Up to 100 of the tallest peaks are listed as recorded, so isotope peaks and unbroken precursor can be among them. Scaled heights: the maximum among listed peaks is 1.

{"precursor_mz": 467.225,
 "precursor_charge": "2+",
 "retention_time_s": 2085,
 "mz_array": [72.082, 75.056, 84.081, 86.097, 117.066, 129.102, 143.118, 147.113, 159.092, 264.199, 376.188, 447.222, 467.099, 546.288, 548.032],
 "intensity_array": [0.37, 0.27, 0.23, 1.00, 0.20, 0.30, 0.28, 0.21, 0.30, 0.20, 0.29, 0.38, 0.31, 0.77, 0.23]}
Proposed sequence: SGGWVAGGDK (90%)
Mods: none
Calculated monoisotopic mass: 932.4352 Da
Explained intensity: 57%
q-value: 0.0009
From protein: Uncharacterized protein (CHLRE_16g688550v5, A8JBA7)
Protein positions: 143-152
Protein's organism: Chlamydomonas reinhardtii
Labelled peaks: 546.288 y6, 447.222 y5, 72.082 V immonium, 159.092 W immonium, 129.102 y1-H2O, 376.188 y4, 84.081 K-NH3 immonium, 147.113 y1, 117.066 a2

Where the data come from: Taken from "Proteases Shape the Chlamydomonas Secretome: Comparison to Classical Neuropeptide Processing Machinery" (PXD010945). Derived from Chlamydomonas reinhardtii. Proteolytic enzyme: trypsin. Spectra were acquired on Orbitrap Fusion.